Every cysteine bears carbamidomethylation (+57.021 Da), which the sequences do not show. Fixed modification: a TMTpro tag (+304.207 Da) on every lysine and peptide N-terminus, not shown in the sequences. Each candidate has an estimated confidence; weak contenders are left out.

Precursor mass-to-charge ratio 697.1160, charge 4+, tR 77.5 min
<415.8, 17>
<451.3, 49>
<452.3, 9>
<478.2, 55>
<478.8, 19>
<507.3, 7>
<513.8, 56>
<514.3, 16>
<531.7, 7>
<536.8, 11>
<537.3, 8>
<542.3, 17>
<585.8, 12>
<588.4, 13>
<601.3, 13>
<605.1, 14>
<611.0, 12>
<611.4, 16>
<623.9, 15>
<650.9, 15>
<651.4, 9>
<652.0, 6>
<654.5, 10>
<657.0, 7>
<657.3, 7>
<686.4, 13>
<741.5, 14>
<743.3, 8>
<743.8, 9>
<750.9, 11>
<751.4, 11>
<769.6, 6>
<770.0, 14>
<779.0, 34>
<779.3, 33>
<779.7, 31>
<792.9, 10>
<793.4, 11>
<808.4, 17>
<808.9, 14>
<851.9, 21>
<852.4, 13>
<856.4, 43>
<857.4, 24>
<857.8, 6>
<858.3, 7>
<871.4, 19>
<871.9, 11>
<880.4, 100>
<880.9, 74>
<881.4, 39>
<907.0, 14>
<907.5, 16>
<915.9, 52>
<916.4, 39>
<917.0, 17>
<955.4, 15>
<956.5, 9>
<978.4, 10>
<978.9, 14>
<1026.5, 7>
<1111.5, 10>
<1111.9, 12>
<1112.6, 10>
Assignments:
y1	451.3
y4^2+	415.8
y8^2+	650.9
y9^2+	686.4
y10^2+	750.9
y11^2+	808.4
y12^2+	851.9
y13^2+	880.4
y14^2+	915.9
b2	507.3
b3	654.5
b4	741.5
b5	856.4
b6	955.4
b7	1026.5
b12^2+	743.3
b13^2+	792.9
b14^2+	857.8
b16^2+	978.4
b18^2+	1111.5
y1 iso1	452.3
b6 iso1	956.5
Sequences that fit:
  TTFSDVAGSDEAVEELHEIK (0.99)
Error: +1.2 ppm | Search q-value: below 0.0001 | Protein's organism: Streptomyces formicae

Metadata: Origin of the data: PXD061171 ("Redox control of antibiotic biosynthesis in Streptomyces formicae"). The sample was taken from Streptomyces formicae. Conditions of this sample: material: whole-cell biomass; medium: SFM agar; time: 5 days growth. Enzymatic digestion was performed using trypsin. Note that the data were acquired on Orbitrap Eclipse with CID fragmentation. MS2 resolution: low (0.5 m/z tolerance).